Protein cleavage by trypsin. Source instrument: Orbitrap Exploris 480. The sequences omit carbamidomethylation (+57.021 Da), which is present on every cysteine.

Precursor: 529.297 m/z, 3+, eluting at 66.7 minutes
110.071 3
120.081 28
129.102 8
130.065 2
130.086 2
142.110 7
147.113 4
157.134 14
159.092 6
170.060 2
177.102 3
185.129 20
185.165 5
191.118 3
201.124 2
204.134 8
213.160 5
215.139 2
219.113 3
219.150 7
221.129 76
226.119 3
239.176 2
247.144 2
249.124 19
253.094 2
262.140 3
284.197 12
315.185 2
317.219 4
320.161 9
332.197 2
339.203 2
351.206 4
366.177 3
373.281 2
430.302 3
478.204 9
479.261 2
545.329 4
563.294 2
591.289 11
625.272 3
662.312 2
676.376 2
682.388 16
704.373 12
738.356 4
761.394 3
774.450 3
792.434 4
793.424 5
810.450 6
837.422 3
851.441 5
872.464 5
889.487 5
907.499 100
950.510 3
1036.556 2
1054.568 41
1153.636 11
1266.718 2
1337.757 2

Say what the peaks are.
* 147.113 = y1 +K
* 204.134 = y2 +G
* 317.219 = y3 +L
* 430.302 = y4 +I
* 545.329 = y5 +D
* 682.388 = y6 +H
* 810.450 = y7 +Q
* 907.499 = y8 +P
* 1054.568 = y9 +F
* 1153.636 = y10 +V
* 1266.718 = y11 +I
* 1337.757 = y12 +A
* 249.124 = b2 +TF
* 320.161 = b3 +A
* 129.102 = y1-H2O
* 130.086 = y1-NH3
* 792.434 = y7-H2O
* 793.424 = y7-NH3
* 889.487 = y8-H2O
* 1036.556 = y9-H2O
* 221.129 = a2
* 157.134 = int(AI-CO)
* 185.129 = int(AI)
* 185.165 = int(IV-CO)
* 191.118 = int(FA-CO)
* 213.160 = int(IV)
* 219.113 = int(FA)
* 219.150 = int(VF-CO)
* 226.119 = int(PQ)
* 247.144 = int(VF)
* 253.094 = int(HD)
* 284.197 = int(AIV)
* 332.197 = int(FAI)
* 366.177 = int(HDI)
* 478.204 = int(PQHD)
* 479.261 = int(HDIL)
* 591.289 = int(PQHDI)
* 704.373 = int(PQHDIL)
* 110.071 = imm H
* 120.081 = imm F

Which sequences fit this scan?
TFAIVFPQHDILGK
How sure: 0.99